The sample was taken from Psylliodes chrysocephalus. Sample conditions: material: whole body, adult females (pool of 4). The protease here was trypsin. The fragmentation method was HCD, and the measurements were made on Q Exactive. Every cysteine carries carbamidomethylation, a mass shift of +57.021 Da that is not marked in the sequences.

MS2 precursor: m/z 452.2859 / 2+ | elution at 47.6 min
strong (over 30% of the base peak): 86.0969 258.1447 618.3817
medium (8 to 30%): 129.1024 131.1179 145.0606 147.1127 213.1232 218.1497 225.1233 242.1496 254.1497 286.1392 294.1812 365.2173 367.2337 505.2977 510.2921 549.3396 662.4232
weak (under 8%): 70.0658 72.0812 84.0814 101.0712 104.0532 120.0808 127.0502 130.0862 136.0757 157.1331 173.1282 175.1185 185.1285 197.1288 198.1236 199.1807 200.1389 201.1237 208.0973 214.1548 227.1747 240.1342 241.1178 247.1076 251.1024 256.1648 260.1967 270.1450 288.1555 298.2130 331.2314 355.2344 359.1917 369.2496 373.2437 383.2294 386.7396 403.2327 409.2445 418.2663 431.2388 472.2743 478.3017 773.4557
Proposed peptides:
* LQIAIAFK, probability 99%
Modifications: none | Chemical formula: C44H74N10O10 | Error: -1.9 ppm | Bond coverage: 6 of 7 | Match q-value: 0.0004 | Residues whose order the peaks leave open: L1-Q2
Peak annotations: imm K-NH3 at 84.0814 | imm L/I at 86.0969 | imm Q at 101.0712 | imm F at 120.0808 | y1-H2O at 129.1024 | y1-NH3 at 130.0862 | y1 at 147.1127 | a2 at 214.1548 | b2-NH3 at 225.1233 | b2 at 242.1496 | internal AIA at 256.1648 | y2 at 294.1812 | internal IAI at 298.2130 | b3 at 355.2344 | y3 at 365.2173 | internal IAIA at 369.2496 | internal AIAF at 403.2327 | b4-NH3 at 409.2445 | y4 at 478.3017 | y5 at 549.3396 | y6 at 662.4232 | y7-NH3 at 773.4557